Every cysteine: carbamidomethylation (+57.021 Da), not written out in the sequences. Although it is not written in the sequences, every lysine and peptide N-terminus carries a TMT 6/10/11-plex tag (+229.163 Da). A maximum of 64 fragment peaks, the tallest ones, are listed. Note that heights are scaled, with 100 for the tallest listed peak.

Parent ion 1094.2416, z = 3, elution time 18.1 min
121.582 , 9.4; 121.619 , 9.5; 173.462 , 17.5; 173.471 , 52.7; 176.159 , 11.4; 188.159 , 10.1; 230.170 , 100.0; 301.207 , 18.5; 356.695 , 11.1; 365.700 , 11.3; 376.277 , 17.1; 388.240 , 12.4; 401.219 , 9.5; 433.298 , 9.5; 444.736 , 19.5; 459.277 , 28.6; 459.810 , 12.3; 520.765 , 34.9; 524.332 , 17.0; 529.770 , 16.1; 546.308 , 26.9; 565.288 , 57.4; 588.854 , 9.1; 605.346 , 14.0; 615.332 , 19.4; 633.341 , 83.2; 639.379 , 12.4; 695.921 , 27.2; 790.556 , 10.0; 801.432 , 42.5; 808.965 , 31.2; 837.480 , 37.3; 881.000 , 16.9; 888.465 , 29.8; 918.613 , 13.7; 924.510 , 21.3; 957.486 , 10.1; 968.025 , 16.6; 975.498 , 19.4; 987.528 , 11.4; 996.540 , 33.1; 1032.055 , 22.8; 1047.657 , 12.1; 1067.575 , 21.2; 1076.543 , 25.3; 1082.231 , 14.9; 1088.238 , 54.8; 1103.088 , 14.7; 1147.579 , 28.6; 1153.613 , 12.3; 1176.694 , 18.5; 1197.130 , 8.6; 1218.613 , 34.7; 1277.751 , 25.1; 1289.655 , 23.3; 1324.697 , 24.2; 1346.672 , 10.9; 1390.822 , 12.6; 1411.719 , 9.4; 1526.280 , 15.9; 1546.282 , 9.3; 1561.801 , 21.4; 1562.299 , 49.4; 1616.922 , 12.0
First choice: none found

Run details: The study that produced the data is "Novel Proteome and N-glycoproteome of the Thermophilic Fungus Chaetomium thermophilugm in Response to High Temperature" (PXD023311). Sampled organism(s): Thermochaetoides thermophila. Sample details: strain: CGMCC 3.17990; material: mycelium; medium: CCM medium; time: 3 days growth; temperature: 30, 50 and 55 °C mixed in one TMT set; fraction: 4. The enzyme used for digestion was trypsin. MS/MS on Q Exactive Plus, fragmentation by HCD.